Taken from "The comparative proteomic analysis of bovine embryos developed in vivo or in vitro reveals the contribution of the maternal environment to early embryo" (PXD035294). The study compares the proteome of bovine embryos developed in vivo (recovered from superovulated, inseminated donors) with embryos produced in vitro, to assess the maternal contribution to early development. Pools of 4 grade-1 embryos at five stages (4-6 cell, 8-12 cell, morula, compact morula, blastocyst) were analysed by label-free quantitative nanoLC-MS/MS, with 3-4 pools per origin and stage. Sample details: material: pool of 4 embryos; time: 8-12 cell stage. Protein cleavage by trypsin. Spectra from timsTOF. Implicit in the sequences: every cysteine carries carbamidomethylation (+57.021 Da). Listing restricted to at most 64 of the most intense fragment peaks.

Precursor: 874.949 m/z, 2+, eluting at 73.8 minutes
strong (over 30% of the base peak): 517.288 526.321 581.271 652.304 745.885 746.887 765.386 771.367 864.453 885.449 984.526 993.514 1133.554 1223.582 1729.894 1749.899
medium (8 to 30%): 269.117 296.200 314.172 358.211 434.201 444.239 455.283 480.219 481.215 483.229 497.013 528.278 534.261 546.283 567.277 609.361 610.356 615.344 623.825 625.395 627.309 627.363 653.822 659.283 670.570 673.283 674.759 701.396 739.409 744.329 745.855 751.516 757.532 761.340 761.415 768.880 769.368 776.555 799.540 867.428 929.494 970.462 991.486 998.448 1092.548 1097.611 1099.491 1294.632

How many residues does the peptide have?
A total of 16 residues.

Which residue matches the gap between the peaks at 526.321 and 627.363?
The interval measures 101.042 and matches threonine (T), residue mass 101.048.

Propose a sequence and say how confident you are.
VILEATEEVLATTM[Oxidation]GR
Match confidence: 0.90

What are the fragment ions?
mz,ion
652.304,y6
765.386,y7
885.449,b8
864.453,y8
581.271,y5
1223.582,y11
984.526,b9
526.321,b5
455.283,b4
480.219,y4
1097.611,b10
1294.632,y12
929.494,y9-CH4SO
609.361,b6-H2O
867.428,b8-H2O
768.880,y14 2+
627.363,b6